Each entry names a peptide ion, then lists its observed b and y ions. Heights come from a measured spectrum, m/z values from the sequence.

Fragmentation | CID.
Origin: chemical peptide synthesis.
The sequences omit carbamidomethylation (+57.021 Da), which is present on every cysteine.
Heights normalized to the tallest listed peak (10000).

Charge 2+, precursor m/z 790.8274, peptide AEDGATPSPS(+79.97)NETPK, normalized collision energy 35
244.166 600 [y2]
316.114 300 [b3]
345.213 1100 [y3]
373.135 200 [b4]
426.679 300 [y7^2]
444.173 1200 [b5]
470.195 400 [y8^2]
474.256 300 [y4]
518.721 600 [y9^2]
545.220 3201 [b6]
569.245 300 [y10^2]
588.299 300 [y5]
604.763 300 [y11^2]
633.274 300 [y12^2]
642.273 300 [b7]
690.788 800 [y13^2]
729.305 1500 [b8]
755.297 2600 [y6]
826.358 1700 [b9]
852.350 1700 [y7]
939.382 1500 [y8]
1036.435 10000 [y9]
1107.399 200 [b11]
1137.482 2900 [y10]
1208.520 300 [y11]
1236.442 300 [b12]
1265.541 100 [y12]
1337.489 500 [b13]
1434.542 200 [b14]

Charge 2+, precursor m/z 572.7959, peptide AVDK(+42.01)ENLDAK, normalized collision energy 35
171.113 500 [b2]
218.150 1500 [y2]
286.140 1200 [b3]
333.177 2100 [y3]
430.230 300 [y7^2]
446.261 900 [y4]
456.245 1100 [b4]
487.743 10000 [y8^2]
537.277 1100 [y9^2]
560.304 2400 [y5]
585.288 700 [b5]
689.346 3701 [y6]
699.331 500 [b6]
812.415 1801 [b7]
859.452 1700 [y7]
927.442 2100 [b8]
974.479 8101 [y8]
998.479 1000 [b9]

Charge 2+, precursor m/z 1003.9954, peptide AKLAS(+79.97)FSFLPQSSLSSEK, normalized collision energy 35
313.223 300 [b3]
363.187 100 [y3]
384.261 300 [b4]
450.219 600 [y4]
481.743 100 [y9^2]
551.259 200 [b5]
563.304 300 [y5]
635.815 600 [b11^2]
650.336 400 [y6]
698.327 400 [b6]
722.847 200 [b13^2]
728.870 200 [y13^2]
737.368 900 [y7]
779.389 400 [b14^2]
785.359 300 [b7]
812.369 700 [y14^2]
822.905 400 [b15^2]
847.887 200 [y15^2]
865.426 200 [y8]
866.421 500 [b16^2]
904.429 500 [y16^2]
930.943 2000 [b17^2]
932.428 1100 [b8]
962.479 10000 [y9]
968.477 500 [y17^2]
1045.512 2200 [b9]
1075.563 2500 [y10]
1222.631 900 [y11]
1270.623 600 [b11]
1309.663 2000 [y12]
1357.655 100 [b12]
1456.732 700 [y13]
1557.771 400 [b14]
1623.730 300 [y14]
1694.767 200 [y15]

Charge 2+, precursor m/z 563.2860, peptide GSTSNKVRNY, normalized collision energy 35
182.081 430 [y1]
246.108 107 [b3]
288.143 107 [b6^2]
296.124 968 [y2]
333.140 107 [b4]
340.198 323 [y5^2]
397.219 1183 [y6^2]
415.728 2366 [b8^2]
440.735 3118 [y7^2]
447.183 430 [b5]
452.225 9033 [y3]
472.749 10000 [b9^2]
491.259 6880 [y8^2]
534.775 1720 [y9^2]
551.294 8389 [y4]
575.278 430 [b6]
674.347 2795 [b7]
679.389 3979 [y5]
793.432 3440 [y6]
830.448 1936 [b8]
880.464 2795 [y7]
944.491 107 [b9]
981.511 538 [y8]

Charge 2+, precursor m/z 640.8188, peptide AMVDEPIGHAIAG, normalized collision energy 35
203.085 510 [b2]
302.153 408 [b3]
368.211 102 [y8^2]
417.180 714 [b4]
468.257 306 [y5]
475.724 204 [b9^2]
490.246 204 [y10^2]
511.242 1531 [b10^2]
525.278 1224 [y6]
539.780 2654 [y11^2]
546.223 2449 [b5]
567.784 9795 [b11^2]
603.303 10000 [b12^2]
605.300 714 [y12^2]
735.415 3674 [y8]
756.360 816 [b7]
813.381 204 [b8]
864.457 1224 [y9]
950.440 306 [b9]
979.484 2142 [y10]
1021.477 1531 [b10]
1078.553 1327 [y11]
1134.561 4795 [b11]